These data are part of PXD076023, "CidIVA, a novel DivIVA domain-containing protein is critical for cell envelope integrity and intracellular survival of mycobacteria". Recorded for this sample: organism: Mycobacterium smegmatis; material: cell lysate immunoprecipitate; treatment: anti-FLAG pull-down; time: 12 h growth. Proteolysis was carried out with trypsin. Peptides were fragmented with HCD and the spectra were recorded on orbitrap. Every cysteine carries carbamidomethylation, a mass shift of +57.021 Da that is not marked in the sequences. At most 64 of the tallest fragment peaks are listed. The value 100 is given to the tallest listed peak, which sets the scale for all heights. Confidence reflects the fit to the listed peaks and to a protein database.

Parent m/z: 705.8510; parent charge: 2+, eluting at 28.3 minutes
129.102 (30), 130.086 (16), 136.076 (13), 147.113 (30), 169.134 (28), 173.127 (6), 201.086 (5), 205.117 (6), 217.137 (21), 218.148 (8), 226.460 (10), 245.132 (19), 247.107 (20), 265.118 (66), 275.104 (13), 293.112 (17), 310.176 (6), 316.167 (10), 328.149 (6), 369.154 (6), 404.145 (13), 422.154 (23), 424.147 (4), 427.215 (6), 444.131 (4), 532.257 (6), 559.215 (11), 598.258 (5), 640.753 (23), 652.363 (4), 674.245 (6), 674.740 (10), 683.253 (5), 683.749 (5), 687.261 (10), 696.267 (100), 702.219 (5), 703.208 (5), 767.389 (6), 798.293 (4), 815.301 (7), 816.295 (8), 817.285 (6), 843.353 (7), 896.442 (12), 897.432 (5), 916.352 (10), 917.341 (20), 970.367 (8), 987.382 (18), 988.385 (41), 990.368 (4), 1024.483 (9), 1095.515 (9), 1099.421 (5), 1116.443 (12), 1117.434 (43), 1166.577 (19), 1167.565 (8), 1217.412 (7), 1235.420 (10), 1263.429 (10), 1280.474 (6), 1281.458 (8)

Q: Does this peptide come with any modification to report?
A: No, none.

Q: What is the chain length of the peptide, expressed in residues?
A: The peptide is 13 residues long.

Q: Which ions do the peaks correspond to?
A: 129.102 y1-H2O+, 130.086 y1-NH3+, 136.076 imm. Y, 147.113 y1+, 217.137 a2+, 245.132 b2+, 310.176 y2+, 316.167 b3+, 652.363 y6+, 767.389 y7+, 896.442 y8+, 1024.483 y9+, 1095.515 y10+, 1166.577 y11+

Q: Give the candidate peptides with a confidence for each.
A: LMAAQEDAASIYK
Confidence: almost certain
Close rivals: none found